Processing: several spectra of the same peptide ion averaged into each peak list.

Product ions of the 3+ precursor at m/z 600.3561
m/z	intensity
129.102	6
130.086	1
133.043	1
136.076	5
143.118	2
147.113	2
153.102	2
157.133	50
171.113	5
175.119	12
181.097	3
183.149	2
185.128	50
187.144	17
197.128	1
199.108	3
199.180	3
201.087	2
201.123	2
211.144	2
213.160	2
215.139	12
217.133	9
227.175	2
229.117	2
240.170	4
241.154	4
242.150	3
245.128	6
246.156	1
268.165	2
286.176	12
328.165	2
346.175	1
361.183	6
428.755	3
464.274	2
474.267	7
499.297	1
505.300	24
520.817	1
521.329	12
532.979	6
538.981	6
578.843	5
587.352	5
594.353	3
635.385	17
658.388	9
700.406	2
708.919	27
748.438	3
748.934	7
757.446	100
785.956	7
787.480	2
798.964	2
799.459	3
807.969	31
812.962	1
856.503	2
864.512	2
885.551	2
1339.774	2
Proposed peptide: ALTPFIDRVKALLGER 99%
Modifications: none; Elemental formula: C82H139N23O22; From protein: Chaperone protein HtpG (htpG, P0A6Z3)
Fragment assignments:
175.119  y1
361.183  y3
181.097  y3++
474.267  y4
587.352  y5
658.388  y6
885.551  y8
521.329  y9++
578.843  y10++
635.385  y11++
708.919  y12++
757.446  y13++
505.300  y13+++
807.969  y14++
538.981  y14+++
864.512  y15++
185.128  b2
286.176  b3
700.406  y12-NH3++
748.934  y13-NH3++
798.964  y14-H2O++
799.459  y14-NH3++
268.165  b3-H2O
157.133  a2
594.353  parent-H2O+++
143.118  int LG-CO
171.113  int LG
187.144  int LT-CO
197.128  int LT-H2O
199.108  int TP
199.180  int LL-CO
201.123  int ID-CO
215.139  int LT
217.133  int PF-CO
227.175  int LL
229.117  int ID
245.128  int PF
328.165  int TPF-H2O
346.175  int TPF
499.297  int DRVK

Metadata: Biological source: Escherichia coli. Fragmentation | HCD.